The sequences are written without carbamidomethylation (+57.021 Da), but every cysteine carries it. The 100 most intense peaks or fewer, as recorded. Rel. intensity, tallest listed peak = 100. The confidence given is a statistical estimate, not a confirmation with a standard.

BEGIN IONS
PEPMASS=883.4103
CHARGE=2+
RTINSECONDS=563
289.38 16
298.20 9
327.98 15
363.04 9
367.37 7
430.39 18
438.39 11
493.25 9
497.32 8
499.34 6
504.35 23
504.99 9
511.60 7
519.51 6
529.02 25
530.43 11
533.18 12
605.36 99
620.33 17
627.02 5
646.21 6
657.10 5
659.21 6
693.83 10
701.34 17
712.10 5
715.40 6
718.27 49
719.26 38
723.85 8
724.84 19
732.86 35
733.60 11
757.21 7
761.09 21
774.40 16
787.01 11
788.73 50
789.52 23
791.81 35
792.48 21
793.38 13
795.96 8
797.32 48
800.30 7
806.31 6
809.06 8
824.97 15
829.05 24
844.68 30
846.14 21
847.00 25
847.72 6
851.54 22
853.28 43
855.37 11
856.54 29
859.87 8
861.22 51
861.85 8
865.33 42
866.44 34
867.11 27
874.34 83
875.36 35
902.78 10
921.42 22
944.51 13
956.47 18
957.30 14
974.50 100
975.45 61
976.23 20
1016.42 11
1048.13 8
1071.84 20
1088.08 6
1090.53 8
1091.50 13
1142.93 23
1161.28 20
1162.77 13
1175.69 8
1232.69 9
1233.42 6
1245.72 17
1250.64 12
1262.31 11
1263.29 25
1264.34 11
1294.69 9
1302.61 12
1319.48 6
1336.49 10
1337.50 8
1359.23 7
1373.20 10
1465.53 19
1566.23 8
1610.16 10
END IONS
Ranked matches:
1. TAEQSCDQKLTNTNR, 99%
Modifications: only the fixed ones
Cleavages seen: 8 of 14
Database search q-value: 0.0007
Source protein: E3 ubiquitin-protein ligase UHRF1 (UHRF1, Q96T88)
Location: 492-506
Taxon: Homo sapiens
Neutral mass: 1764.806 Da
Residues the ladder does not order: T1-A2, S5-D7, Q8-K9, N12-T13, N14-R15
Fragment ions: 289.38 [y2 +NR], 504.35 [y4 +NT], 605.36 [y5 +T], 718.27 [y6 +L], 974.50 [y8 +QK], 1336.49 [y11 +SCD], 732.86 [y12^2 +Q], 797.32 [y13^2 +E], 430.39 [b4], 701.34 [y6-17], 956.47 [y8-18], 1319.48 [y11-17], 723.85 [y12-18^2], 499.34 [b5-18], 659.21 [b6-18], 874.34 [precursor-18^2], 975.45 [y8 13C], 1337.50 [y11 13C]

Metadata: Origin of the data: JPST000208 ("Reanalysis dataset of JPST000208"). The sample was prepared from Homo sapiens. Experimental condition: material: cultured cells; health: colorectal cancer; mixed cell lines: SW480 (non-metastatic) and SW620 (metastatic). The protease used was trypsin. The experiment used LTQ Orbitrap Velos as its mass spectrometer. Fragment tolerance: 0.5 m/z.